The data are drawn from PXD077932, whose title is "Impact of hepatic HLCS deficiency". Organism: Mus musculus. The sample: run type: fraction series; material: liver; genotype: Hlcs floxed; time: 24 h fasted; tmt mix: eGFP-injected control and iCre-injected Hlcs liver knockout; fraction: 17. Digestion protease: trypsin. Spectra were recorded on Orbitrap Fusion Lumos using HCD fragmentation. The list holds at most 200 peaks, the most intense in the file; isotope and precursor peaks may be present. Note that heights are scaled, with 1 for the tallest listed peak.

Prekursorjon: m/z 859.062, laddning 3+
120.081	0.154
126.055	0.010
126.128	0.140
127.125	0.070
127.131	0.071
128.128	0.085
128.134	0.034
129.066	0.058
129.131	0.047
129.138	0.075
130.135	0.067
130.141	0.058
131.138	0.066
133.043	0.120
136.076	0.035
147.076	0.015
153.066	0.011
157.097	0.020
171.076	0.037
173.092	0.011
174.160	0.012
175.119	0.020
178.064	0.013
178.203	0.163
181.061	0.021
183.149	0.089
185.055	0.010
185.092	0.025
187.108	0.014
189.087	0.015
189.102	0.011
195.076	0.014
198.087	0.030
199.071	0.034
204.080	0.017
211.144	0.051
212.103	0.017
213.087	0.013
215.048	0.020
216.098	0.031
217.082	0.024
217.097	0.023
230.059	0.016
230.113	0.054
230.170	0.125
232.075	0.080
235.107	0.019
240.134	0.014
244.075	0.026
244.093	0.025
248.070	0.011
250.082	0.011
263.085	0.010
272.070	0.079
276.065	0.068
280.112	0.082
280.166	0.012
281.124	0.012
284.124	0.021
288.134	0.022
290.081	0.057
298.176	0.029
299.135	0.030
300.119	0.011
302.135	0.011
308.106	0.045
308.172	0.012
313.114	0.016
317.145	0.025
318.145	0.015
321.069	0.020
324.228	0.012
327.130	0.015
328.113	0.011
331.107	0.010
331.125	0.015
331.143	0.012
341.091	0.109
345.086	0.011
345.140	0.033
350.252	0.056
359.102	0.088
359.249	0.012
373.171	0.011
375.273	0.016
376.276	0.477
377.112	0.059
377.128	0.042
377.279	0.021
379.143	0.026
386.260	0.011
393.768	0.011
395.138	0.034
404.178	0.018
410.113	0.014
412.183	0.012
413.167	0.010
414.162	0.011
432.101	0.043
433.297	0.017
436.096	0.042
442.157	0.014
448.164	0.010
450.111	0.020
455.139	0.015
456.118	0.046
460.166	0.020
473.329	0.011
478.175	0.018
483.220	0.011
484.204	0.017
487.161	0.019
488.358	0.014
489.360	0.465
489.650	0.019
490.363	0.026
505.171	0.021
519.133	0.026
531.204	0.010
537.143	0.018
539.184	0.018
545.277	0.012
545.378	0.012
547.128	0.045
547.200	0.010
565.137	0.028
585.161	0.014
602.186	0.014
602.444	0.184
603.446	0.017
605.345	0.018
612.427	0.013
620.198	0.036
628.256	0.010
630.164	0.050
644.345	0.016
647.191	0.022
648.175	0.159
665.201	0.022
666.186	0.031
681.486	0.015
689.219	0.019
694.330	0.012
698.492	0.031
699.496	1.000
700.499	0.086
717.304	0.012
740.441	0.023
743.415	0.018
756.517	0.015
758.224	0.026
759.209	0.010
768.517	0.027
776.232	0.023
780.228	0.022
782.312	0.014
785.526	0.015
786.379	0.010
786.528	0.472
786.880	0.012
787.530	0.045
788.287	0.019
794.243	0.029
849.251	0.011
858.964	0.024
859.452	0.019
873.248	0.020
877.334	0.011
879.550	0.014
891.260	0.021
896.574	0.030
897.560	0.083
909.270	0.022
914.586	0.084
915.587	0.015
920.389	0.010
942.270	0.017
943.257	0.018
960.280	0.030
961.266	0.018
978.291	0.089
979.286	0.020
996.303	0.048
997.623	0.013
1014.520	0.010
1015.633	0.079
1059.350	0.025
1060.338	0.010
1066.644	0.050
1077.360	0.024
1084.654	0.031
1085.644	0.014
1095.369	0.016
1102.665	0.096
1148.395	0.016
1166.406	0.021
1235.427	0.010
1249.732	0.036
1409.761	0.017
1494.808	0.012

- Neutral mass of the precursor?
  Computed: 2574.164 Da. Method: (m/z − 1.00728) × 3.

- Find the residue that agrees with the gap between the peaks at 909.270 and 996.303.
  It works out to 87.033, which fits serine (S) (residue mass 87.032).

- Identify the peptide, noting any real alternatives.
  #1 EC(+57.02)C(+57.02)DTQDSVAC(+57.02)FSTQSPLLK(+229.16) [secure, 99%]

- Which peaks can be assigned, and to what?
  120.081 [F immonium]; 126.128 [reporter ion]; 127.125 [reporter ion]; 127.131 [reporter ion]; 128.128 [reporter ion]; 128.134 [reporter ion]; 129.131 [reporter ion]; 129.138 [reporter ion]; 130.135 [reporter ion]; 130.141 [reporter ion]; 131.138 [reporter ion]; 133.043 [C(cam) immonium]; 157.097 [int(SP-CO)]; 171.076 [int(ST-H2O)]; 183.149 [int(PL-CO)]; 185.092 [int(SP)]; 187.108 [int(SV)]; 189.087 [int(ST)]; 198.087 [int(QS-H2O)]; 199.071 [int(DT-H2O)]; 204.080 [int(AC(+57.02)-CO)]; 211.144 [int(PL)]; 212.103 [int(TQ-H2O)]; 216.098 [int(QS)]; 217.082 [int(DT)]; 217.097 [int(FS-H2O)]; 230.113 [int(TQ)]; 230.170 [cleaved tag]; 232.075 [int(AC(+57.02))]; 235.107 [int(FS)]; 244.093 [int(QD)]; 248.070 [int(C(+57.02)D-CO)]; 272.070 [b2-H2O+]; 276.065 [int(C(+57.02)D)]; 280.112 [int(C(+57.02)F-CO)]; 280.166 [int(SPL-H2O)]; 284.124 [int(DSV-H2O)]; 290.081 [b2+]; 298.176 [int(SPL)]; 299.135 [int(STQ-H2O)]; 302.135 [int(DSV)]; 308.106 [int(C(+57.02)F)]; 313.114 [int(QDS-H2O)]; 317.145 [int(STQ)]; 321.069 [int(C(+57.02)C(+57.02))]; 324.228 [int(PLL)]; 327.130 [int(DTQ-H2O)]; 331.125 [int(QDS)]; 331.143 [int(VAC(+57.02))]; 345.140 [int(DTQ)]; 350.252 [y4++]; 359.102 [int(C(+57.02)DT-H2O)]; 359.249 [y1-NH3+]; 373.171 [int(DSVA)]; 376.276 [y1+]; 377.112 [int(C(+57.02)DT)]; 377.128 [int(C(+57.02)FS-H2O)]; 377.279 [y1+ 13C]; 379.143 [int(AC(+57.02)F)]; 393.768 [y5++]; 395.138 [int(C(+57.02)FS)]; 404.178 [int(STQS)]; 432.101 [b3-H2O+]; 436.096 [int(C(+57.02)C(+57.02)D)]; 450.111 [b3+]; 460.166 [int(DTQD)]; 489.360 [y2+]; 490.363 [y2+ 13C]; 505.171 [int(C(+57.02)DTQ)]; 537.143 [a4+]; 547.128 [b4-H2O+]; 565.137 [b4+]; 602.444 [y3+]; 603.446 [y3+ 13C]; 648.175 [b5-H2O+]; 666.186 [b5+]; 681.486 [y4-H2O+]; 699.496 [y4+]; 700.499 [y4+ 13C]; 768.517 [y5-H2O+]; 776.232 [b6-H2O+]; 786.528 [y5+]; 787.530 [y5+ 13C]; 794.243 [b6+]; 891.260 [b7-H2O+]; 896.574 [y6-H2O+]; 897.560 [y6-NH3+]; 909.270 [b7+]; 914.586 [y6+]; 915.587 [y6+ 13C]; 978.291 [b8-H2O+]; 979.286 [b8-H2O+ 13C]; 996.303 [b8+]; 997.623 [y7-H2O+]; 1015.633 [y7+]; 1077.360 [b9-H2O+]; 1084.654 [y8-H2O+]; 1095.369 [b9+]; 1102.665 [y8+]; 1148.395 [b10-H2O+]; 1166.406 [b10+]; 1249.732 [y9+]; 1409.761 [y10+]

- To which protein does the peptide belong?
  Vitamin D-binding protein (Gc, P21614), residues 374 to 393.

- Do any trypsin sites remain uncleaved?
  No.

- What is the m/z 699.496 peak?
  The peak at m/z 699.496 belongs to y4+, i.e. the last 4 residues (PLLK), charge 1+.

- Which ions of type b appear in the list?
  b2, b3, b4, b5, b6, b7, b8, b9 and b10.